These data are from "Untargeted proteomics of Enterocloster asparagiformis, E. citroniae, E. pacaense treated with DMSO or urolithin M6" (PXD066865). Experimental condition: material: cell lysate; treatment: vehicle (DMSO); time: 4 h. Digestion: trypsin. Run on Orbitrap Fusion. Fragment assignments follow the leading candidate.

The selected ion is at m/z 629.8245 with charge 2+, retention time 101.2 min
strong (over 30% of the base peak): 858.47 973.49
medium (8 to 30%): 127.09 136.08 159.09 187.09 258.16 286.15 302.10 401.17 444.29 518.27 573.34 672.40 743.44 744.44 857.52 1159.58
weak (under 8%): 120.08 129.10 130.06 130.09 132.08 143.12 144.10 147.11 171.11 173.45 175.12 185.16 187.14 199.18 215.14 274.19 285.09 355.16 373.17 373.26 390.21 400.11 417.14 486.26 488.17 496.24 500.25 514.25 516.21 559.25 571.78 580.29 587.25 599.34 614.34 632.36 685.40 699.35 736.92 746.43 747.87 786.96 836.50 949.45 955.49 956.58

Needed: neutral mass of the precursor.
The expression (m/z − 1.00728) × 2 evaluates to 1257.634 Da.

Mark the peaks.
175.12 y1+ +R, 274.19 y2+ +V, 373.26 y3+ +V, 444.29 y4+ +A, 573.34 y5+ +E, 672.40 y6+ +V, 743.44 y7+ +A, 858.47 y8+ +D, 973.49 y9+ +D, 1159.58 y10+ +W, 580.29 y10++, 286.15 b2+ +VW, 516.21 b4+ +DD, 587.25 b5+ +A, 955.49 y9-H2O+, 571.78 y10-NH3++, 258.16 a2+, 559.25 a5+, 143.12 AV-CO internal, 171.11 AV internal, 417.14 WDD internal, 488.17 WDDA internal, 159.09 W immonium

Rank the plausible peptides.
VWDDAVEAVVR, 0.99
Likely interfering peptide: DGEVLLLQNTR, charge 2, m/z 629.34; its peaks: 302.10 b3+, 390.21 y3+, 514.25 b5+, 518.27 y4+, 744.44 y6+, 857.52 y7+, 956.58 y8+